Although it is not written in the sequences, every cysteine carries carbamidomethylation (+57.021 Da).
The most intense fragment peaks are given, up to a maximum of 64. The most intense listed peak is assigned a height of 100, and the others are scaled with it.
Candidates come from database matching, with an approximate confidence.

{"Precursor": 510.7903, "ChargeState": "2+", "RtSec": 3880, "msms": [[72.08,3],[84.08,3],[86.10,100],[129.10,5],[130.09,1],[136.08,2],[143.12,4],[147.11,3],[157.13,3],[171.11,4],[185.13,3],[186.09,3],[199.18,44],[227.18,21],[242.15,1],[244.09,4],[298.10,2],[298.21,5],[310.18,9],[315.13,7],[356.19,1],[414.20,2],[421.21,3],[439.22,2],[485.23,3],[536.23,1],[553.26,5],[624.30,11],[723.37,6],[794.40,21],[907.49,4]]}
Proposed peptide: ILAVANEYK 99%
Modifications: none | Calculated monoisotopic mass: 1019.5651 Da | Explained intensity: 98% | Bonds covered: 8 of 8 | From protein: RuBisCO-associated protein (P39657) | Taxon: Glycine max | Neutral mass: 1019.566 Da
Assignments: 147.11 [y1+] | 310.18 [y2+] | 439.22 [y3+] | 553.26 [y4+] | 624.30 [y5+] | 723.37 [y6+] | 794.40 [y7+] | 907.49 [y8+] | 227.18 [b2+] | 298.21 [b3+] | 129.10 [y1-H2O+] | 130.09 [y1-NH3+] | 421.21 [y3-H2O+] | 536.23 [y4-NH3+] | 199.18 [a2+] | 143.12 [internal AV-CO] | 157.13 [internal LA-CO] | 171.11 [internal AV] | 185.13 [internal LA] | 186.09 [internal AN] | 242.15 [internal AVA] | 244.09 [internal NE] | 315.13 [internal ANE] | 356.19 [internal AVAN] | 414.20 [internal VANE] | 72.08 [imm(V)] | 84.08 [imm(K-NH3)] | 86.10 [imm(L/I)] | 136.08 [imm(Y)]

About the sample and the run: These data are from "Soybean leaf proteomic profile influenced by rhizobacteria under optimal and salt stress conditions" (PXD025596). Species of origin: Glycine max. Conditions of this sample: material: leaf; setting: growth chamber, vermiculite; time: 28 days after planting. Digestion protease: trypsin. Mass spectrometer: Q Exactive HF.